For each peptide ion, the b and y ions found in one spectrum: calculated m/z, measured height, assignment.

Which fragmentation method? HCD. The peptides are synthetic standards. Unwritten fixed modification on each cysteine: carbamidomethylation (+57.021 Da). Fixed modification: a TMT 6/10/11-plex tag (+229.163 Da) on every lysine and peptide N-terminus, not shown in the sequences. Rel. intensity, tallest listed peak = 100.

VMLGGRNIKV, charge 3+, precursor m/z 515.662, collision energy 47
1070.6342 : 3 <b8>
972.6152 : 3 <y7>
843.5072 : 1 <b6>
702.4711 : 14 <y4>
687.4061 : 22 <b5>
630.3846 : 25 <b4>
608.8735 : 14 <y9 2+>
588.4282 : 17 <y3>
573.3632 : 34 <b3>
543.3533 : 6 <y8 2+>
535.8207 : 2 <b8 2+>
486.8112 : 5 <y7 2+>
479.2787 : 8 <b7 2+>
475.3441 : 66 <y2>
460.2791 : 100 <b2>
429.7898 : 2 <y5 2+>
422.2572 : 16 <b6 2+>
329.2386 : 97 <b1>
118.0863 : 3 <y1>

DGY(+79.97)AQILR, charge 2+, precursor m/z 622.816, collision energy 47
1070.5121 : 2 <b7>
900.4339 : 10 <y7>
844.3440 : 20 <b5>
716.2854 : 19 <b4>
645.2483 : 36 <b3>
600.3828 : 5 <y5>
529.3456 : 3 <y4>
402.2186 : 21 <b2>
401.2871 : 9 <y3>
345.1971 : 34 <b1>
288.2030 : 22 <y2>
175.1190 : 100 <y1>

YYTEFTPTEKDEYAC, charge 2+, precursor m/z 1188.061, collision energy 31
1442.6671 : 9 <y10>
1341.6194 : 45 <y9>
1099.0406 : 73 <b14 2+>
1063.5221 : 73 <b13 2+>
1034.5032 : 73 <b6>
1014.4764 : 18 <y6>
981.9905 : 64 <b12 2+>
933.4556 : 45 <b5>
917.4692 : 100 <b11 2+>
859.9557 : 27 <b10 2+>
786.3871 : 64 <b4>
657.3445 : 27 <b3>
556.2969 : 45 <b2>
393.2336 : 64 <b1>

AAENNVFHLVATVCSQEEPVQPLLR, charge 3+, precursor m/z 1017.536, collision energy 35
1939.0317 : 5 <y17>
1825.9476 : 14 <y16>
1726.8793 : 21 <y15>
1655.8422 : 16 <y14>
1554.7944 : 12 <y13>
1455.7261 : 32 <y12>
1395.7582 : 2 <b11>
1324.7211 : 4 <b10>
1295.6954 : 17 <y11>
1225.6527 : 5 <b9>
1208.6633 : 9 <y10>
1115.0441 : 2 <b18 2+>
1112.5686 : 11 <b8>
1080.6047 : 12 <y9>
1050.5227 : 1 <b17 2+>
975.5097 : 100 <b7>
951.5622 : 15 <y8>
878.4561 : 2 <b14 2+>
828.4413 : 62 <b6>
822.5196 : 45 <y7>
748.9066 : 3 <b12 2+>
729.3729 : 47 <b5>
728.3666 : 3 <y12 2+>
698.3828 : 16 <b11 2+>
662.8642 : 28 <b10 2+>
626.3984 : 5 <y5>
615.3300 : 10 <b4>
613.3300 : 49 <b9 2+>
556.7880 : 99 <b8 2+>
501.2870 : 6 <b3>
498.3398 : 18 <y4>
372.2444 : 5 <b2>
301.2073 : 4 <b1>
288.2030 : 3 <y2>
175.1190 : 24 <y1>

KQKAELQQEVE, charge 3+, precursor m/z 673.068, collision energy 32
935.5719 : 11 <b10 2+>
886.0377 : 100 <b9 2+>
821.5164 : 53 <b8 2+>
757.4871 : 95 <b7 2+>
693.4578 : 42 <b6 2+>
636.9158 : 68 <b5 2+>
587.4281 : 5 <b1>
572.3945 : 11 <b4 2+>
536.8759 : 11 <b3 2+>
358.2470 : 5 <b2 2+>
294.2177 : 5 <b1 2+>
247.1288 : 47 <y2>
148.0604 : 63 <y1>

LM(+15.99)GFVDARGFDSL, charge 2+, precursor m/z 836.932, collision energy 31
1454.7300 : 4 <b11>
1330.6096 : 3 <y12>
1183.5742 : 6 <y11>
1126.5527 : 1 <y10>
979.5120 : 4 <b7>
908.4749 : 39 <b6>
880.4159 : 4 <y8>
793.4479 : 5 <b5>
771.3846 : 4 <b12 2+>
765.3890 : 100 <y7>
727.8686 : 62 <b11 2+>
694.3796 : 5 <b4>
670.3552 : 2 <b10 2+>
596.8209 : 1 <b9 2+>
568.3102 : 7 <b8 2+>
490.2897 : 5 <b2>
343.2543 : 22 <b1>
219.1339 : 3 <y2>

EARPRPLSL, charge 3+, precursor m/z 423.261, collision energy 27
682.4246 : 12 <y6>
525.3245 : 2 <b7 2+>
455.2851 : 100 <y8 2+>
430.2499 : 3 <b2>
429.2708 : 3 <y4>
420.2561 : 7 <b5 2+>
359.2128 : 54 <b1>
341.7159 : 1 <y6 2+>
332.2180 : 2 <y3>
293.6791 : 41 <b3 2+>
219.1339 : 18 <y2>
132.1019 : 17 <y1>

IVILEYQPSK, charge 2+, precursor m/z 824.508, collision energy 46
960.5967 : 1 <b6>
851.4824 : 2 <y5>
797.5334 : 14 <b5>
688.4191 : 1 <y4>
668.4908 : 17 <b4>
560.3605 : 41 <y3>
555.4067 : 44 <b3>
463.3078 : 11 <y2>
442.3227 : 87 <b2>
376.2757 : 23 <y1>
343.2543 : 100 <b1>

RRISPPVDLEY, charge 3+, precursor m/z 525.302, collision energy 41
696.9117 : 1 <b10 2+>
632.3904 : 3 <b9 2+>
575.8483 : 100 <b8 2+>
542.3724 : 1 <b2>
518.3349 : 8 <b7 2+>
468.8007 : 8 <b6 2+>
420.2743 : 2 <b5 2+>
386.2713 : 1 <b1>
271.6898 : 1 <b2 2+>
182.0812 : 20 <y1>